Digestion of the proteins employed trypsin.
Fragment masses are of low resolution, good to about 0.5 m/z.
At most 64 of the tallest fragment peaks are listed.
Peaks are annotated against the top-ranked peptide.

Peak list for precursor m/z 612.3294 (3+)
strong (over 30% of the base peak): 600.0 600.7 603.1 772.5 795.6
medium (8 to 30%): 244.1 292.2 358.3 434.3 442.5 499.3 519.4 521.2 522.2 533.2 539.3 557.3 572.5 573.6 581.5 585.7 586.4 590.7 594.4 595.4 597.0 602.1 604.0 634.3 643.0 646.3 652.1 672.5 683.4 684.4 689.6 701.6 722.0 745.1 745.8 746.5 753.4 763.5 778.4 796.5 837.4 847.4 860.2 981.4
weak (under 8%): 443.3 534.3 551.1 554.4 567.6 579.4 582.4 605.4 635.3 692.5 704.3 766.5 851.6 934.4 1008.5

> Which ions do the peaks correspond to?
772.5 (y13^2); 533.2 (y4); 652.1 (b11^2); 434.3 (y3); 701.6 (b12^2); 722.0 (y12^2); 646.3 (y5); 292.2 (b2); 643.0 (b11-H2O^2); 586.4 (b10-H2O^2); 672.5 (y11^2); 692.5 (b12-H2O^2); 534.3 (y4 13C)

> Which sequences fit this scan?
1) YQTVEKPETLLVVC(+57.02)R 99%

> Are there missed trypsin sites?
None were missed.

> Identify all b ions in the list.
b2, b11 and b12.

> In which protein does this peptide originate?
WD repeat and coiled-coil-containing protein (A0A8W8J5I6), residues 722 to 736 (shared; other genes: 1).